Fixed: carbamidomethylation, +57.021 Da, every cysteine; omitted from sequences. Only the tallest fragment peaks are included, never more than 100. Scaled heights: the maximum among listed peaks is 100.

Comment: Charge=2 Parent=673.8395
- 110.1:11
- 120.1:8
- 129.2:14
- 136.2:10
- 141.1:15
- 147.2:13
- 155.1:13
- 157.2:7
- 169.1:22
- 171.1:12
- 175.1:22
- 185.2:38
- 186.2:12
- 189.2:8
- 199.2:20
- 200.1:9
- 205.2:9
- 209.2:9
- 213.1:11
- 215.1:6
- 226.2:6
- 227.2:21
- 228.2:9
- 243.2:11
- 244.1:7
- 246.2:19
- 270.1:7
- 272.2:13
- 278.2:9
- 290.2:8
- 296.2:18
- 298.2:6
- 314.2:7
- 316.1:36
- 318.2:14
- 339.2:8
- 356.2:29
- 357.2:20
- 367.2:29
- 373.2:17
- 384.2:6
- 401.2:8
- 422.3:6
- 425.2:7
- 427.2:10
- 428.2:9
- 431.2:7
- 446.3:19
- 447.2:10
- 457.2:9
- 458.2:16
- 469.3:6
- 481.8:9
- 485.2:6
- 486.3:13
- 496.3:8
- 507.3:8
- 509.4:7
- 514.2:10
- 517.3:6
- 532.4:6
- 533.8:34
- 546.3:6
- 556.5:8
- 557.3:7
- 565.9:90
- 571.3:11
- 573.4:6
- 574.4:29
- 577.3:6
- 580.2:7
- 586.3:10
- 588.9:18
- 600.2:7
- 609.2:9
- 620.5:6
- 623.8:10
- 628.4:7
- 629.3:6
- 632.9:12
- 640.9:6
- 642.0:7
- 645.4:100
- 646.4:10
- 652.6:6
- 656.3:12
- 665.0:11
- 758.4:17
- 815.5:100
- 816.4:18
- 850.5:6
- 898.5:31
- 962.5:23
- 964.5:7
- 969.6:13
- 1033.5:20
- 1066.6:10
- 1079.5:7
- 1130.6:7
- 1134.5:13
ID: ESPAM(+15.99)GIAQSIAR
How sure: 99%
Modified residues: oxidation on M5
Formula: C55H95N17O20S
Error: -1.2 ppm
Cleavages seen: 10 of 12
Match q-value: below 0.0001
Residues whose order the peaks leave open: E1-S2, S10-I11
Fragment ions: 175.1 (y1) | 246.2 (y2) | 446.3 (y4) | 574.4 (y5) | 645.4 (y6) | 758.4 (y7) | 815.5 (y8) | 962.5 (y9) | 481.8 (y9^2) | 1033.5 (y10) | 517.3 (y10^2) | 1130.6 (y11) | 565.9 (y11^2) | 157.2 (y1-H2O) | 628.4 (y6-NH3) | 296.2 (b3-H2O) | 367.2 (b4-H2O) | 514.2 (b5-H2O) | 571.3 (b6-H2O) | 189.2 (a2) | 665.0 (p-H2O^2) | 646.4 (y6 M+1) | 816.4 (y8 M+1)

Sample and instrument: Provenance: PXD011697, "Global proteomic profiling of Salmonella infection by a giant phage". Sample conditions: organism: Salmonella enterica serovar Typhimurium; material: cells; medium: M9CA medium with glucose. Enzyme: trypsin. For these measurements the instrument was Orbitrap Fusion Lumos. Low-resolution MS/MS; allow 0.5 m/z on fragment masses.